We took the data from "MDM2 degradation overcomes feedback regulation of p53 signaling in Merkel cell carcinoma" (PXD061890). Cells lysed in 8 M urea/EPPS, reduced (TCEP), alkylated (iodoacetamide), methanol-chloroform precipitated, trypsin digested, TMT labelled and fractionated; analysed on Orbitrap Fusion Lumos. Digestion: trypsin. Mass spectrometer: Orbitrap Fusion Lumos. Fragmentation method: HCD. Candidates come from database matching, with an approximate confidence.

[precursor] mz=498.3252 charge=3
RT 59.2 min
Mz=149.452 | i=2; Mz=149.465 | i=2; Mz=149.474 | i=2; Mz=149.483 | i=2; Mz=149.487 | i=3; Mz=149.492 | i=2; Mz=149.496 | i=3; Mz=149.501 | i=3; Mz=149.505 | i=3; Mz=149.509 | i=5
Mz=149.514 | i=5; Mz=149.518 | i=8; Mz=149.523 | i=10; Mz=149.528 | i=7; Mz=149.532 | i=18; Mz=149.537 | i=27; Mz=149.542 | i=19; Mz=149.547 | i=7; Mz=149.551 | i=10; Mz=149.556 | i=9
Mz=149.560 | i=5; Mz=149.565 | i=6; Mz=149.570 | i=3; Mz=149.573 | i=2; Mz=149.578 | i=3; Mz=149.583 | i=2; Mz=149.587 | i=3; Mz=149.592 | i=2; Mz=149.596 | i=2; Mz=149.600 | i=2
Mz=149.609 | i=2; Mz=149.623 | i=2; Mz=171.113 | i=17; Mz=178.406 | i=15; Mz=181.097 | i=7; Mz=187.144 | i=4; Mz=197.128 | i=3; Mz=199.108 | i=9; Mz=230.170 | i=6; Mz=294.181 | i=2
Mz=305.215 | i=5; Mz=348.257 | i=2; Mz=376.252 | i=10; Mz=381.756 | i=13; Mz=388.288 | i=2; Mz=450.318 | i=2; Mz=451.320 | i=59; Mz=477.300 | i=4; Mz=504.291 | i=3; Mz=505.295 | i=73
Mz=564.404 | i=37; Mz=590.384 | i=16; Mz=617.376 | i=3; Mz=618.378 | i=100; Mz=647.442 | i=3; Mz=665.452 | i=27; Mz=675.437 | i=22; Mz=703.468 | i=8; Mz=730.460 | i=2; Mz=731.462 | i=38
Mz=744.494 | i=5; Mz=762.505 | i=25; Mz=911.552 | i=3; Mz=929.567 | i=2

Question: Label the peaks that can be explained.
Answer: {"171.11": "internal PT-CO", "181.10": "internal PT-H2O", "199.11": "internal PT", "305.22": "cleaved tag", "348.26": "a1", "376.25": "b1", "381.76": "y4++", "451.32": "y1", "477.30": "a2", "505.30": "b2", "564.40": "y2", "590.38": "a3", "618.38": "b3", "647.44": "y3-H2O", "665.45": "y3", "703.47": "a4", "731.46": "b4", "744.49": "y4-H2O", "762.51": "y4", "911.55": "b6-H2O", "929.57": "b6"}

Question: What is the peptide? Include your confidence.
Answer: [+304.2071]-AELLPTIK[+304.2071] (confidence 99%)

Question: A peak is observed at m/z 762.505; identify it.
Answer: m/z 762.505 is due to y4, that is, the last 4 residues (PTIK), charge 1+.

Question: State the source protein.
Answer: GPI inositol-deacylase (PGAP1, Q75T13), residues 417 to 424.